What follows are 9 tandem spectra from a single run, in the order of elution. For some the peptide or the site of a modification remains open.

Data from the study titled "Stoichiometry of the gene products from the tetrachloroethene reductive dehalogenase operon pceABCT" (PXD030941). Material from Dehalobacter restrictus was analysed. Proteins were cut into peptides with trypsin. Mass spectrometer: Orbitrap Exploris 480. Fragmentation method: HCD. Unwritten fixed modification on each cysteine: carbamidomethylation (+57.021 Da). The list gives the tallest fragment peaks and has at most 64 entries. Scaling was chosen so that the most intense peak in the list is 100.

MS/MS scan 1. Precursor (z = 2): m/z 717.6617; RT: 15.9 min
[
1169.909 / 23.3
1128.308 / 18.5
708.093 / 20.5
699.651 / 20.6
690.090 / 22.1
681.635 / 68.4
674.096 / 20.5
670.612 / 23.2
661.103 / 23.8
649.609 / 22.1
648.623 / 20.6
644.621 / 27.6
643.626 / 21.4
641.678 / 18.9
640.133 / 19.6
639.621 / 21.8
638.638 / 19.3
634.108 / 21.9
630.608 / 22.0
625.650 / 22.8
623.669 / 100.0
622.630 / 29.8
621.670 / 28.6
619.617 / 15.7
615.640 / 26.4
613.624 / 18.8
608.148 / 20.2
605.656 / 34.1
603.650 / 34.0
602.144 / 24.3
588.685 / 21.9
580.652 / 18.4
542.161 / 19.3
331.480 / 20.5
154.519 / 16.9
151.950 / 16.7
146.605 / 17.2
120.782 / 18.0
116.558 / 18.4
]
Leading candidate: no reliable match

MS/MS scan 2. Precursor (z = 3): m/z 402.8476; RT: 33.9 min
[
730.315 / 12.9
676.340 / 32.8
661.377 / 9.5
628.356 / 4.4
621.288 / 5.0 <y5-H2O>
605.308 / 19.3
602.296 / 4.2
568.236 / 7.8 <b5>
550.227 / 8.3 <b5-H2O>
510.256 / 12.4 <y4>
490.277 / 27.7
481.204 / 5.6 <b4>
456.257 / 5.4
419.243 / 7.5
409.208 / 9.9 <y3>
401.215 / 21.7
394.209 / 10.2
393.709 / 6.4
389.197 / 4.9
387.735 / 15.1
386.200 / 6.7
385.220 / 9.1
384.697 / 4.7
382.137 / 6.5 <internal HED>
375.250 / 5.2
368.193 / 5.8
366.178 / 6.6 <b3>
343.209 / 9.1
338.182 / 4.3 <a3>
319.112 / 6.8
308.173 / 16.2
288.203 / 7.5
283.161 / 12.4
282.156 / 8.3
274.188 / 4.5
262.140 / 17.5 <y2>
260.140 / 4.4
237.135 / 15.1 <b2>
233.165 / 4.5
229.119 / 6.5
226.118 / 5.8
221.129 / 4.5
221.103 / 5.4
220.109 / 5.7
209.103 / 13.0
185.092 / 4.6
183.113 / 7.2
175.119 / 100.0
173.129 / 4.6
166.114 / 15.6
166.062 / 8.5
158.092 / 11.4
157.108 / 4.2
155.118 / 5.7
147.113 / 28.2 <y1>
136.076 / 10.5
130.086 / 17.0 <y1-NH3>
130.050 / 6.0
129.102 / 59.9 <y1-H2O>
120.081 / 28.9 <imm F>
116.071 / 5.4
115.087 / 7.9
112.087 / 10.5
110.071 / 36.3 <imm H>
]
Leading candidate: VHEDSETFDK
Chance of being right: 0.99

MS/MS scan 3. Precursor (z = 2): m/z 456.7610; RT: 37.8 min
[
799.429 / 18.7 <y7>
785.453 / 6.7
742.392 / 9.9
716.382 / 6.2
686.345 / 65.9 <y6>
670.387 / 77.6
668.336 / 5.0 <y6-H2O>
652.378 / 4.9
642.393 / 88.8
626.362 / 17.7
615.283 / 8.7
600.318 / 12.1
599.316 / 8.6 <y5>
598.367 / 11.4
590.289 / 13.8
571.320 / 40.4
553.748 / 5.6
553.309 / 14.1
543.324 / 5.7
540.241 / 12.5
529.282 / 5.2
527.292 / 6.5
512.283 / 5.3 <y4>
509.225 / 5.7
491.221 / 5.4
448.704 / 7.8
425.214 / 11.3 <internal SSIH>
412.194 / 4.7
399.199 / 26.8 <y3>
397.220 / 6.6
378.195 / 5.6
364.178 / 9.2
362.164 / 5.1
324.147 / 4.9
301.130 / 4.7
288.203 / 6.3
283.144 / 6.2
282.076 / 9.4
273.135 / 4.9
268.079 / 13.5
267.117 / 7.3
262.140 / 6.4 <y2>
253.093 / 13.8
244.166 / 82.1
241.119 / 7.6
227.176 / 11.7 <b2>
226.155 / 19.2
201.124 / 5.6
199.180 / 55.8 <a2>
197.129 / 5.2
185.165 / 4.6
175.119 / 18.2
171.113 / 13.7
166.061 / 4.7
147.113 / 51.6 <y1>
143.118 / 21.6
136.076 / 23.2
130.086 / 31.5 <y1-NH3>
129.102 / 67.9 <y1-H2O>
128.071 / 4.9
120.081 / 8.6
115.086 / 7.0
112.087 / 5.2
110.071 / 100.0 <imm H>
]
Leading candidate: LLSSIHDK
Chance of being right: 0.99

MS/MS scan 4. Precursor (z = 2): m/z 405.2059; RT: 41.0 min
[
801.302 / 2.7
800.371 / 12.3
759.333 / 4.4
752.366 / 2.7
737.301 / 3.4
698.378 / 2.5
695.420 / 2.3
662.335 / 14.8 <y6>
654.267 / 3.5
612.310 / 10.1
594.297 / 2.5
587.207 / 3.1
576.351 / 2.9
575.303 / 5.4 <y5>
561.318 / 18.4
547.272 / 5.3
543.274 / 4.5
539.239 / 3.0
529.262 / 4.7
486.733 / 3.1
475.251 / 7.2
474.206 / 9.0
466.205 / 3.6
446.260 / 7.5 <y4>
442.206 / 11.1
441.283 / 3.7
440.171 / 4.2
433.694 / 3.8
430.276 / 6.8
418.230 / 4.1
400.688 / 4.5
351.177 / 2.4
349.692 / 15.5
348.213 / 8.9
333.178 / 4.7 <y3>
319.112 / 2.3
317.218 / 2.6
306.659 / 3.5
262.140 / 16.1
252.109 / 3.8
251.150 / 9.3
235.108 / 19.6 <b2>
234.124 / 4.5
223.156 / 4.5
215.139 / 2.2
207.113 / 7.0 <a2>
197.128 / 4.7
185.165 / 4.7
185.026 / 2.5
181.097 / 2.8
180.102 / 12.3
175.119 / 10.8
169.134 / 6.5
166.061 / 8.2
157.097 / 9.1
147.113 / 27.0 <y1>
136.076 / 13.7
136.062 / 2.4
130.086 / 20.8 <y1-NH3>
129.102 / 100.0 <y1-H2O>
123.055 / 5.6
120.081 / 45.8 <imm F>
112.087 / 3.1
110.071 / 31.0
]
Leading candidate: FSELGEK
Chance of being right: 0.80
Other candidates: other, 0.20

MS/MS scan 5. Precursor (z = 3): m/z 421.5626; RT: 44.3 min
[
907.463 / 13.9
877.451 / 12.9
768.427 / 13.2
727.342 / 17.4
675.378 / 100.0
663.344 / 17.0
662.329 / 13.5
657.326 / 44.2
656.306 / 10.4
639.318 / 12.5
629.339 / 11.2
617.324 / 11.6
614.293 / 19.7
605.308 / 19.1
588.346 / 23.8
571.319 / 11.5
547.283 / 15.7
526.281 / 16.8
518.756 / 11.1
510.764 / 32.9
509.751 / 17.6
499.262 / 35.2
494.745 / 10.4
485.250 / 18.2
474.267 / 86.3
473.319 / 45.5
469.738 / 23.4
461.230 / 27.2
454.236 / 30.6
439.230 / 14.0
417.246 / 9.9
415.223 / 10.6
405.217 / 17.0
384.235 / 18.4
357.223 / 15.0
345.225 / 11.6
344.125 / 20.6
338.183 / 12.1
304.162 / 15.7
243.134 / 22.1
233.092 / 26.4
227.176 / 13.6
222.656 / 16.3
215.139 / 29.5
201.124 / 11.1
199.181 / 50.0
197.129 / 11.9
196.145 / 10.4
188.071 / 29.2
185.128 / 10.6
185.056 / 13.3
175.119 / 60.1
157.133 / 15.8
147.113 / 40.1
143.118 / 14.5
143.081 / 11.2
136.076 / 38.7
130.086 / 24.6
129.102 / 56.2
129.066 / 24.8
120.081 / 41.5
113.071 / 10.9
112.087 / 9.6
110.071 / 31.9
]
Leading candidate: unassigned

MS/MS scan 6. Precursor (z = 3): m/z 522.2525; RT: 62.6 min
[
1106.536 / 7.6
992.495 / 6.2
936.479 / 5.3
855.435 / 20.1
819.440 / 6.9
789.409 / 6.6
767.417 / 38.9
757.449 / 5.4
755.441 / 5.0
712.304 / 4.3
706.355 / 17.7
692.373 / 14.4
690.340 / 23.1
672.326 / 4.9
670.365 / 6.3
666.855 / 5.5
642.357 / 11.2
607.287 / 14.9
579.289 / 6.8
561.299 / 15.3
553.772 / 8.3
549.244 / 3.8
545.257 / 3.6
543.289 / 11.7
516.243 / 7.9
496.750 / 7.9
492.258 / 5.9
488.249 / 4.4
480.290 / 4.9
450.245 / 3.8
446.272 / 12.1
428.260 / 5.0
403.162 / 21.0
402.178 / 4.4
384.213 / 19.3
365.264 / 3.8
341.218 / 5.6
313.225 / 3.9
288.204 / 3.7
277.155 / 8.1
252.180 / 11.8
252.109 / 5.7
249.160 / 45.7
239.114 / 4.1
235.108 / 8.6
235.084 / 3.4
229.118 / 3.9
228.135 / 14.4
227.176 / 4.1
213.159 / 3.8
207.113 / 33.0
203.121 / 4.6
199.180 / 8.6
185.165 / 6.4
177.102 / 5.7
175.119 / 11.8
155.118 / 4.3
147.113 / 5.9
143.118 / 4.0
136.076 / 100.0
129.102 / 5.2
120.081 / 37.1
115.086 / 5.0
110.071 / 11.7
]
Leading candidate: no peptide assigned
Part of the spectrum fits: AYLINHYLEQFR [z=3] - y1 = 175.119; b2 = 235.108; y3 = 450.245; y4 = 579.289; y5 = 692.373; y6 = 855.435; y7 = 992.495; y8 = 1106.536

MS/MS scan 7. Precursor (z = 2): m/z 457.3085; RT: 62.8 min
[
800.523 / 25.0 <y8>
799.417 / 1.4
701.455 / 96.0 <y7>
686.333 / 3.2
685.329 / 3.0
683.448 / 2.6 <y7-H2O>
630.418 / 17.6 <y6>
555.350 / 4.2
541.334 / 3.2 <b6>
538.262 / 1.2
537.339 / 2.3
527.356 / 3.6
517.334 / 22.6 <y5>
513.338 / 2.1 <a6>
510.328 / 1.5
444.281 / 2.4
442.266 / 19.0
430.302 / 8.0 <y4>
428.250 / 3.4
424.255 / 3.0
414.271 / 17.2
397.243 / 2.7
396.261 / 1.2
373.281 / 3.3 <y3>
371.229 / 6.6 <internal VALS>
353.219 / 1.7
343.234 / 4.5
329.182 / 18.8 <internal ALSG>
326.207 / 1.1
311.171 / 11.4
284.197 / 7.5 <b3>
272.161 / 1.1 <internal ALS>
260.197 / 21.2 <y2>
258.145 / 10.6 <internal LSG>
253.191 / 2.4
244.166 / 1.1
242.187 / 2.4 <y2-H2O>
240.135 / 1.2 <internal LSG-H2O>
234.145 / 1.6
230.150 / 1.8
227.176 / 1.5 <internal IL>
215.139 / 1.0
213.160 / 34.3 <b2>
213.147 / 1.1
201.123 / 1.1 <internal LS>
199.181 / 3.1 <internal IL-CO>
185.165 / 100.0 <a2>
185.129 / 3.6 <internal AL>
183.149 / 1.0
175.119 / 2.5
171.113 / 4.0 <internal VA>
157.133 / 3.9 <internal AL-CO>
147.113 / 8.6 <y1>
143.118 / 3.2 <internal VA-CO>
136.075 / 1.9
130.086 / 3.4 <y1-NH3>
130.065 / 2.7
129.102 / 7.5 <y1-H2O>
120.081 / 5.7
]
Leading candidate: IVALSGILK
Chance of being right: 0.99

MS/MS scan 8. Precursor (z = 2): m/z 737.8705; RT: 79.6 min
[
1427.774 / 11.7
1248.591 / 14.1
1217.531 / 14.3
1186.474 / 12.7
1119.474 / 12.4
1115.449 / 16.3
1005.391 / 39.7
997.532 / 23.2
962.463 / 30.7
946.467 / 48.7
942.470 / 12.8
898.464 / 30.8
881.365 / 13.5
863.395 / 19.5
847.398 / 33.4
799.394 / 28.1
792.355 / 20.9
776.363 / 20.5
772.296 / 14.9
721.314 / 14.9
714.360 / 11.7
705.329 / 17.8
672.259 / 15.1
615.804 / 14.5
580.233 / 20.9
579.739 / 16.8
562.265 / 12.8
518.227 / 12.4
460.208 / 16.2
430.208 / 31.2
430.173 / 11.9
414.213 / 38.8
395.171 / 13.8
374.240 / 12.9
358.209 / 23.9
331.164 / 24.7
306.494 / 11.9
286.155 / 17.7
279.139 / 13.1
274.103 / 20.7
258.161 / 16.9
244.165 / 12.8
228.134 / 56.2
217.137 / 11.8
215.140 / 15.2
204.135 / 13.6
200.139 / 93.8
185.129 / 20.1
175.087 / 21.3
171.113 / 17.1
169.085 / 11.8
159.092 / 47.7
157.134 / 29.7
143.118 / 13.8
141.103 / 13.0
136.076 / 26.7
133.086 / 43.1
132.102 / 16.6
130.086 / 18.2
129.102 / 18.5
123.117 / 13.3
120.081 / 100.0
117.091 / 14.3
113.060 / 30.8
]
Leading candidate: no confident match

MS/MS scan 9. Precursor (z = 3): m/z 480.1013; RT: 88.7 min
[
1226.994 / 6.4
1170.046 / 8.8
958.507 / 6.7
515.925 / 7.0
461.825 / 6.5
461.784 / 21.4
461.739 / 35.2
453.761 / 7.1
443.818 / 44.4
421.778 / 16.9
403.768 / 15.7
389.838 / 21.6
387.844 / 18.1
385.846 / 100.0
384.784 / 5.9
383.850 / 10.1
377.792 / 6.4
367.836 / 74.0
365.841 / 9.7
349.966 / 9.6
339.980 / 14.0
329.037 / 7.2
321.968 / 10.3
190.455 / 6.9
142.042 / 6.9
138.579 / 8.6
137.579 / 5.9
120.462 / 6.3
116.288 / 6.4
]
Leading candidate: unassigned